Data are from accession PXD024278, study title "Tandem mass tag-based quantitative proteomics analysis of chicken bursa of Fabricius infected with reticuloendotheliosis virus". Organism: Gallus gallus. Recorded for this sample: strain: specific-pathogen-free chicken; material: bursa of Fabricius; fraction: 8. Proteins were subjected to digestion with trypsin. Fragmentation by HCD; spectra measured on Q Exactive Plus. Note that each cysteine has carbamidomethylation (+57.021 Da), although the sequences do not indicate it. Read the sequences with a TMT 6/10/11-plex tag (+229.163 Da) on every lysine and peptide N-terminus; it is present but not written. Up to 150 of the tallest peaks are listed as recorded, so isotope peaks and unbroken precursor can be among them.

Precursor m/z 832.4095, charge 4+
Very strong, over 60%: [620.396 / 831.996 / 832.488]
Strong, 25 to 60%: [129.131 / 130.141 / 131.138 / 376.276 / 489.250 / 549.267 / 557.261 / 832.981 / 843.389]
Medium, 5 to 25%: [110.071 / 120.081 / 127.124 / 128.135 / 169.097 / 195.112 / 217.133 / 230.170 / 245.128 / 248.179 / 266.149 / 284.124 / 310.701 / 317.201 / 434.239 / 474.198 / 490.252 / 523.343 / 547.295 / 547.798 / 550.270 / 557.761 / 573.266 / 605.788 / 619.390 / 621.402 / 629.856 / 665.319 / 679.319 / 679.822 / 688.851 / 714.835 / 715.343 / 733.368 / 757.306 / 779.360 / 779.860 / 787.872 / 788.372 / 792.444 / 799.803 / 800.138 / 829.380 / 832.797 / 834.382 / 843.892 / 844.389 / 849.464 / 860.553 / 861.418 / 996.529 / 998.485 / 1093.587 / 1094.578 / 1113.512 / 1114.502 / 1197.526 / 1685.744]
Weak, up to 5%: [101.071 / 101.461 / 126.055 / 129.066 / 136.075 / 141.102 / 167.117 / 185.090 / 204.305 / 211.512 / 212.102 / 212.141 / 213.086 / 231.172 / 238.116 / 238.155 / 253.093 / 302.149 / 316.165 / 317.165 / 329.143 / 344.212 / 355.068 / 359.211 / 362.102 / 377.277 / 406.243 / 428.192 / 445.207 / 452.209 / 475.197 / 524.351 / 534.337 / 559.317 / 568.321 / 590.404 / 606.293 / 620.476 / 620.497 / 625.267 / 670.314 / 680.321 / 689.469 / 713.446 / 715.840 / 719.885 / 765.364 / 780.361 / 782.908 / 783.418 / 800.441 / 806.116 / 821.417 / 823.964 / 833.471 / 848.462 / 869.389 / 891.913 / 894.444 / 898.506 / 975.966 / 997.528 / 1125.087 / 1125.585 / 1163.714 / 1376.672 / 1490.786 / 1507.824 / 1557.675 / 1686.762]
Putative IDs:
#1 GSDPFQHDPFAEQPPAPADPFGGDPFK [98%]
Mods: only the fixed ones | Calculated mass: 3325.6086 Da | Precursor error: +0.1 ppm | Intensity explained: 67% | Bonds covered: 19 of 26 | Source protein: Epidermal growth factor receptor substrate 15-like 1 (EPS15L1, A0A8V1AID8) | Order not shown by the fragments: G1-D3, P4-F5, P15-A16, P17-D19, G23-D24
Ions assigned:
376.28 y1
523.34 y2
620.40 y3
310.70 y3^2
792.44 y5
849.46 y6
996.53 y7
1093.59 y8
547.30 y8^2
688.85 y11^2
821.42 y14^2
489.25 b3
733.37 b5
861.42 b6
998.49 b7
1113.51 b8
557.26 b8^2
605.79 b9^2
679.32 b10^2
714.84 b11^2
779.36 b12^2
843.39 b13^2
891.91 b14^2
975.97 b16^2
359.21 y4-H2O^2
670.31 b10-H2O^2
834.38 b13-H2O^2
141.10 int. PA-CO
167.12 int. PP-CO
169.10 int. PA
185.09 int. DP-CO
195.11 int. PP
213.09 int. DP
217.13 int. PF-CO
245.13 int. PF
253.09 int. HD
266.15 int. PPA
284.12 int. PAD
302.15 int. PFG
316.17 int. PFA
329.14 int. AEQ
434.24 int. PPAPA
445.21 int. PFAE
452.21 int. EQPP
474.20 int. PFGGD
549.27 int. PPAPAD
573.27 int. PFAEQ
625.27 int. PFQHD
101.07 imm(Q)
110.07 imm(H)
120.08 imm(F)
230.17 tag ion
127.12 tag reporter
128.14 tag reporter
129.13 tag reporter
130.14 tag reporter
131.14 tag reporter
231.17 tag ion 13C
377.28 y1 13C
475.20 int. PFGGD 13C
490.25 b3 13C
524.35 y2 13C
547.80 y8^2 13C
550.27 int. PPAPAD 13C
557.76 b8^2 13C
606.29 b9^2 13C
621.40 y3 13C
679.82 b10^2 13C
680.32 b10^2 13C2
715.34 b11^2 13C
715.84 b11^2 13C2
779.86 b12^2 13C
780.36 b12^2 13C2
843.89 b13^2 13C
844.39 b13^2 13C2
997.53 y7 13C